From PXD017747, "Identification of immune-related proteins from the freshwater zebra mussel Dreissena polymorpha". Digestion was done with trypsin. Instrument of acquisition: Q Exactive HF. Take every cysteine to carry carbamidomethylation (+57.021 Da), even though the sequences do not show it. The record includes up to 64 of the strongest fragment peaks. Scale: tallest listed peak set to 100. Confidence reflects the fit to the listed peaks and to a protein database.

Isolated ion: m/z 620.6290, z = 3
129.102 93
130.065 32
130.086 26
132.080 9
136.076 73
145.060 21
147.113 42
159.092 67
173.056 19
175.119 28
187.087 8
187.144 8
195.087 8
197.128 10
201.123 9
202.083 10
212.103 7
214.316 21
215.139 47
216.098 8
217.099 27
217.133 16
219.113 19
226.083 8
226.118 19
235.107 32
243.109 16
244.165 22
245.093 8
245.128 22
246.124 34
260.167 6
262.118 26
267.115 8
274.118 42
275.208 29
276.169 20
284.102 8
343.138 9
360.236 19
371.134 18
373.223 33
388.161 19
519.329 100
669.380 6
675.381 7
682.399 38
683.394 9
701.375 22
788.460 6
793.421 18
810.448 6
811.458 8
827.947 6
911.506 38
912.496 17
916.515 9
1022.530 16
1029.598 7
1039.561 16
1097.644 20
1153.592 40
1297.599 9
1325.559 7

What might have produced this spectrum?
  GDFNSWNQTQYPFKK, probability 99%

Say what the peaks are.
y(1)-H2O 129.102 | y(1)-NH3 130.086 | Y immonium 136.076 | a(2) 145.060 | y(1) 147.113 | W immonium 159.092 | b(2) 173.056 | y(4)++ 260.167 | y(2) 275.208 | internal PFK 373.223 | internal NSW 388.161 | y(4) 519.329 | y(5) 682.399 | y(6)-NH3 793.421 | y(6) 810.448 | y(7) 911.506 | y(8)-NH3 1022.530 | y(8) 1039.561 | y(9) 1153.592

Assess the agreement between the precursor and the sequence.
The deviation from the calculated m/z of 620.6286 is +0.7 ppm.